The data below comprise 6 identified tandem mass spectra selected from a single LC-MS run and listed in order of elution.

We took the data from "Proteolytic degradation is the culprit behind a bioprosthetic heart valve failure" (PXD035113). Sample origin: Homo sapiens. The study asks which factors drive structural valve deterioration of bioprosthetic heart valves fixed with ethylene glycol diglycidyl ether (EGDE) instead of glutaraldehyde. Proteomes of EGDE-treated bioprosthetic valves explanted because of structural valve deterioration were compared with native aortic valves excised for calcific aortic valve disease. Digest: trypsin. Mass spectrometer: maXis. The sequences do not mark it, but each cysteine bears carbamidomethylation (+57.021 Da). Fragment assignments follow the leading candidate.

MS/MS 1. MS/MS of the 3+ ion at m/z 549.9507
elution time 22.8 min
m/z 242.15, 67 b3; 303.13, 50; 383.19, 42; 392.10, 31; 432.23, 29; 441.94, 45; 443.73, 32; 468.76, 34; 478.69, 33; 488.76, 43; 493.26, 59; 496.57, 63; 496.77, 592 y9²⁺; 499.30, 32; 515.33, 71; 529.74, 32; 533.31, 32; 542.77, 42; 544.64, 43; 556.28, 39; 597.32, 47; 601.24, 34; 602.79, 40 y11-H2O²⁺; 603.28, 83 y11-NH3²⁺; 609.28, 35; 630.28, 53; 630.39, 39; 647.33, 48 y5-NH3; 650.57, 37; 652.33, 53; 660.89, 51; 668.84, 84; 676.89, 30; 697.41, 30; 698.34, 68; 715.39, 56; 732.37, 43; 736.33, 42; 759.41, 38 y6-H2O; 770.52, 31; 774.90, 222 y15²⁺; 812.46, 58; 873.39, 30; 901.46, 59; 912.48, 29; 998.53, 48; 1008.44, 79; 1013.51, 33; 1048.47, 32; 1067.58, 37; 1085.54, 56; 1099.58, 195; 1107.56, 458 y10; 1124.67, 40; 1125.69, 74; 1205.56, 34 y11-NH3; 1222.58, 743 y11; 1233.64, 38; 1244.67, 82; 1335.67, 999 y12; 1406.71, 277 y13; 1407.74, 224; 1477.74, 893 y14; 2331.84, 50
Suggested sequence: VAAALDDGSALGRFER [good, 90%]
Formula: C70H114N22O24; Monoisotopic mass: 1646.8376 Da; Precursor mass error: -4.5 ppm; Explained intensity: 63%

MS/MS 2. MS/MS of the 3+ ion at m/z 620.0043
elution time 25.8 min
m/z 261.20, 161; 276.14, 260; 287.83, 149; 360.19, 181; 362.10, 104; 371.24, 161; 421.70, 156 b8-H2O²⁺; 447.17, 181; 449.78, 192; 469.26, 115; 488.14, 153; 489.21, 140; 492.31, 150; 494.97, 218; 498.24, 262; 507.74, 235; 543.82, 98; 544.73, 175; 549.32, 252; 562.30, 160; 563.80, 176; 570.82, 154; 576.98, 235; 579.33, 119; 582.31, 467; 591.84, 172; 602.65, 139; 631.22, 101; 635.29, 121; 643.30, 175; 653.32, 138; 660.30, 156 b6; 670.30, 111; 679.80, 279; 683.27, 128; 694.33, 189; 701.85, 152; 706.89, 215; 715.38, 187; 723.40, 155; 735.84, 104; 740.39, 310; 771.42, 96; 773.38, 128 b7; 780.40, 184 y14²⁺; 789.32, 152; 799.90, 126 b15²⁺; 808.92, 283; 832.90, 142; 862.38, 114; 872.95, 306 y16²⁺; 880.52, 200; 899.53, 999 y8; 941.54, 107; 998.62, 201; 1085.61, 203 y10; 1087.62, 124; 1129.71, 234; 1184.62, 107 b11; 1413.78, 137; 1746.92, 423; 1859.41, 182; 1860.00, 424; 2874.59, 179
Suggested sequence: IKGDMDISVPKLEGDLK [firm, 99%]
Formula: C81H140N20O27S; Monoisotopic mass: 1856.9918 Da; Precursor mass error: -0.4 ppm; Explained intensity: 19%

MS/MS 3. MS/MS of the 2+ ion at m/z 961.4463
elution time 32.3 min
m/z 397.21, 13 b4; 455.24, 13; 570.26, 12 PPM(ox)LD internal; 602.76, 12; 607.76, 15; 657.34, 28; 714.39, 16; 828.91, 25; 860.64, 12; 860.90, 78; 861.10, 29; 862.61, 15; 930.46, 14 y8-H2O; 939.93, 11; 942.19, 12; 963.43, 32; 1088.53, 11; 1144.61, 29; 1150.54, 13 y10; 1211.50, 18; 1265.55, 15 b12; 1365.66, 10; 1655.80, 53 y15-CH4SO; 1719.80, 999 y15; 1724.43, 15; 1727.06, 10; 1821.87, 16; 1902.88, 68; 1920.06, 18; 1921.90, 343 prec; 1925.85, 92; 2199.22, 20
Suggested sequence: TTPPM(ox)LDSDGSFFLYSK [good, 90%]
Formula: C87H128N18O29S; Monoisotopic mass: 1920.8815 Da; Precursor mass error: -1.8 ppm; Explained intensity: 71%

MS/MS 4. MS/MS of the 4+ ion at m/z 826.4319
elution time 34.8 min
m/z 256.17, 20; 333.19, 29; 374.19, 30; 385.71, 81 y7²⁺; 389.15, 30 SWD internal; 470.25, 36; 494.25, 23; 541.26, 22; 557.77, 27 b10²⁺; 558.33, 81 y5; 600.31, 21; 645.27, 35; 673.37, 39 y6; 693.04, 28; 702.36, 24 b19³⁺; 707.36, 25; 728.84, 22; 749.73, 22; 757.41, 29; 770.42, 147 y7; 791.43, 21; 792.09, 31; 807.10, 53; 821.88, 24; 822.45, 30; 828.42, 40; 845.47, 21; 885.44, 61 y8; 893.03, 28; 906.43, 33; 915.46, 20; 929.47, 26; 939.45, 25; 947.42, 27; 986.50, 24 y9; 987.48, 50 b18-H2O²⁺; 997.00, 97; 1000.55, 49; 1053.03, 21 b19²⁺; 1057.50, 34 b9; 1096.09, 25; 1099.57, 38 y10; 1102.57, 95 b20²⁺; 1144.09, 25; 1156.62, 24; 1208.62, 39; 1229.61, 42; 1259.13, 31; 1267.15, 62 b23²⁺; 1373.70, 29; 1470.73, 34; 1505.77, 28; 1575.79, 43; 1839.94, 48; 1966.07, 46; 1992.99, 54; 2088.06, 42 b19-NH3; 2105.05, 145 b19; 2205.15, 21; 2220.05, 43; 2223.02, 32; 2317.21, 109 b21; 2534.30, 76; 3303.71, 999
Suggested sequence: NRPTSISWDGLDSGKLYTLVLTDPDAPSRK [good, 90%]
Formula: C145H232N40O48; Monoisotopic mass: 3301.6943 Da; Precursor mass error: +1.3 ppm; Explained intensity: 31%

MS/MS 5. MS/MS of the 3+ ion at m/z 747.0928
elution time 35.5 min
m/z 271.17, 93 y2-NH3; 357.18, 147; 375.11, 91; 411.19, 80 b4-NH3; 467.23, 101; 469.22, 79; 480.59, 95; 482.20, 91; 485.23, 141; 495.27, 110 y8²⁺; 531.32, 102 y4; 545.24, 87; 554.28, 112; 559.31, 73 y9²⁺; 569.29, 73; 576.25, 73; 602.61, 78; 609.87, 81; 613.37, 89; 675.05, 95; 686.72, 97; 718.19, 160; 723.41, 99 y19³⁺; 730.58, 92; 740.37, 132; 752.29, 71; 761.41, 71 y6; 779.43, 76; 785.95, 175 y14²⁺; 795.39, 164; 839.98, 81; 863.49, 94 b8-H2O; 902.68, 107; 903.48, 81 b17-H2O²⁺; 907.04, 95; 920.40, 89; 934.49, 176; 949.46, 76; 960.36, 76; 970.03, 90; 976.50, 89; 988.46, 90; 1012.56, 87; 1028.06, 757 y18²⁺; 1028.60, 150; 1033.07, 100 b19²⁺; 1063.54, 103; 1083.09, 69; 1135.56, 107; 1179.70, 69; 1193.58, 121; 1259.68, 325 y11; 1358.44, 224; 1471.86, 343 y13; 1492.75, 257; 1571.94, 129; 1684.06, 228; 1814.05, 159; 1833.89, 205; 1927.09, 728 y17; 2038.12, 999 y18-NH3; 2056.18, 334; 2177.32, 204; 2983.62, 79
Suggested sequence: ALQDQLVLVAAKLDTEDKLR [good, 90%]
Formula: C98H171N27O32; Monoisotopic mass: 2238.2583 Da; Precursor mass error: -0.8 ppm; Explained intensity: 43%

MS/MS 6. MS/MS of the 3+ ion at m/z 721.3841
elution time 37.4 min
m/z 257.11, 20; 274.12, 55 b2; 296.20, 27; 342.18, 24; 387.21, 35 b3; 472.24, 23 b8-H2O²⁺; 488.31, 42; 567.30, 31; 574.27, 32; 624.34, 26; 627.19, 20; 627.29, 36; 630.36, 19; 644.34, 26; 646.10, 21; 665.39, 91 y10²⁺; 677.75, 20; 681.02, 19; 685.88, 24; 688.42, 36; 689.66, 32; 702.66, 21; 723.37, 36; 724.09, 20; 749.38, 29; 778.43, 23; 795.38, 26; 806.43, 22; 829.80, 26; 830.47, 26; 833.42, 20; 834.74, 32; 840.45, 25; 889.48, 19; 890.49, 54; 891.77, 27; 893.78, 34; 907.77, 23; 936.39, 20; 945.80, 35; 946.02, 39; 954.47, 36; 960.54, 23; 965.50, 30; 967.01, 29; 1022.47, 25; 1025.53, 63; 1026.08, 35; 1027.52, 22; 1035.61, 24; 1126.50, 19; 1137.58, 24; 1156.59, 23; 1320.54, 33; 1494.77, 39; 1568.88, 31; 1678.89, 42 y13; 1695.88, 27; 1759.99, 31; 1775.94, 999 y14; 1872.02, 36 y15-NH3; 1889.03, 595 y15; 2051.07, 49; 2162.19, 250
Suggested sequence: LCLPSFDKLELLECIRR [good, 90%]
Formula: C95H160N26O27S2; Monoisotopic mass: 2161.1388 Da; Precursor mass error: -3.8 ppm; Explained intensity: 51%